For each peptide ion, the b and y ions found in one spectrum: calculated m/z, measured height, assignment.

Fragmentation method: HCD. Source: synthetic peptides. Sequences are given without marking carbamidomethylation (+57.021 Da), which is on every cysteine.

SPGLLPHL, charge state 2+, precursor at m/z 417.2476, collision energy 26
185.092  16 "b2"
242.114  9 "b3"
269.161  11 "y2"
351.700  5 "b7++"
355.198  4 "b4"
366.214  46 "y3"
373.732  100 "y7++"
468.282  3 "b5"
479.298  13 "y4"
565.334  2 "b6"
592.382  6 "y5"
649.403  43 "y6"
746.456  3 "y7"

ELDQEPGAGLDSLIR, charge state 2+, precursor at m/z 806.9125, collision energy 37
175.119  10 "y1"
243.134  5 "b2"
288.203  2 "y2"
358.161  2 "b3"
401.287  2 "y3"
486.219  2 "b4"
488.319  27 "y4"
499.785  6 "y10++"
603.346  5 "y5"
615.262  2 "b5"
716.430  2 "y6"
773.452  13 "y7"
844.489  6 "y8"
901.510  12 "y9"
998.563  100 "y10"
1127.605  7 "y11"
1255.664  2 "y12"
1370.691  3 "y13"

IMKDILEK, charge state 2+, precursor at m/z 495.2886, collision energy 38
147.113  90 "y1"
245.132  10 "b2"
276.155  43 "y2"
373.227  15 "b3"
389.239  53 "y3"
422.236  5 "b7++"
438.747  9 "y7++"
488.254  42 "b4"
502.324  40 "y4"
601.338  21 "b5"
617.350  75 "y5"
745.445  100 "y6"
876.486  67 "y7"

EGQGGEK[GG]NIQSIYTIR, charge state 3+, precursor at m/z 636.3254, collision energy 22
175.119  4 "y1"
187.071  2 "b2"
288.203  2 "y2"
315.130  7 "b3"
333.203  4 "y5++"
372.151  2 "b4"
376.719  3 "y6++"
389.251  13 "y3"
440.748  13 "y7++"
457.702  5 "b8++"
497.290  7 "y8++"
514.244  16 "b9++"
552.314  66 "y4"
558.215  2 "b6"
578.273  18 "b10++"
621.789  10 "b11++"
665.398  22 "y5"
675.380  7 "y10++"
678.331  3 "b12++"
739.902  5 "y11++"
752.430  100 "y6"
768.412  9 "y12++"
796.923  48 "y13++"
800.353  5 "b7"
880.489  59 "y7"
889.463  3 "y15++"
914.396  9 "b8"
993.573  5 "y8"
1027.480  10 "b9"